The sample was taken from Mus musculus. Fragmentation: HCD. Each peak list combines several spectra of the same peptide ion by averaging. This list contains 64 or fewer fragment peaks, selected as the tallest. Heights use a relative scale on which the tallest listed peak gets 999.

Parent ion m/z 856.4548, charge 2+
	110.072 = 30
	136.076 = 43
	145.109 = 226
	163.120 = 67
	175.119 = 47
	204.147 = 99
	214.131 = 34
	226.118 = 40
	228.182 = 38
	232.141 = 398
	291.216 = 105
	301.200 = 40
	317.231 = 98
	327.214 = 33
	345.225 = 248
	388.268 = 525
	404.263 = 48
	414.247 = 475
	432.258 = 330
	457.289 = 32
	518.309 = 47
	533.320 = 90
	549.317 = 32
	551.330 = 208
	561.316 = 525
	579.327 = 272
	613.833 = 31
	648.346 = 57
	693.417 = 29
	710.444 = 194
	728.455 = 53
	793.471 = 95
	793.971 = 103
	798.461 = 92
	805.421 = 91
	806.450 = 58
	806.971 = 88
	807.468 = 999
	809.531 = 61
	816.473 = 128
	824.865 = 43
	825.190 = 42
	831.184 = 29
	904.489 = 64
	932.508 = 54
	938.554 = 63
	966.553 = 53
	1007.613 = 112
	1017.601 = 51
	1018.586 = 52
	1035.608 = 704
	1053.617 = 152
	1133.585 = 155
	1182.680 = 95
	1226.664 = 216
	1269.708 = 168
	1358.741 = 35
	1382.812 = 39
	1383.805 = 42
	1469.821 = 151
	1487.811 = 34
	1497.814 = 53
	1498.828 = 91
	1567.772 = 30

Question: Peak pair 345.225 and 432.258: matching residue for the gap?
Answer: The residue matching the gap of 87.033 is serine (S), residue mass 87.032.

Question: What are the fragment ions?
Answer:
- precursor-H3PO4++, 807.468
- y8-H3PO4, 1035.608
- y2, 388.268
- b4-H2O, 561.316
- b3-H2O, 414.247
- b1, 232.141
- b3, 432.258
- b4, 579.327
- b2, 345.225
- whole tag, 145.109
- b10-H3PO4, 1226.664
- a4, 551.330
- y5-H3PO4, 710.444
- y10-H3PO4, 1269.708
- y8, 1133.585
- y1, 291.216
- a1, 204.147
- a2, 317.231
- y9-H3PO4, 1182.680
- b6, 805.421
- b7, 904.489
- y7-H3PO4, 938.554
- a3, 404.263
- y8-H3PO4++, 518.309
- b2-H2O, 327.214
- y3-H3PO4, 457.289
- b10-H3PO4++, 613.833

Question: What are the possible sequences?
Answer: (itraq4)-SISFPEVPRS(ph)PK(itraq4) [confident]

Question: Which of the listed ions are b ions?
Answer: b1, b2, b3, b4, b6 and b7.

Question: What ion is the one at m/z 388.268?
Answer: The ion y2 gives the peak at m/z 388.268; it corresponds to the last 2 residues (PK), charge 1+.

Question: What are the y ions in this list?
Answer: y1, y2 and y8.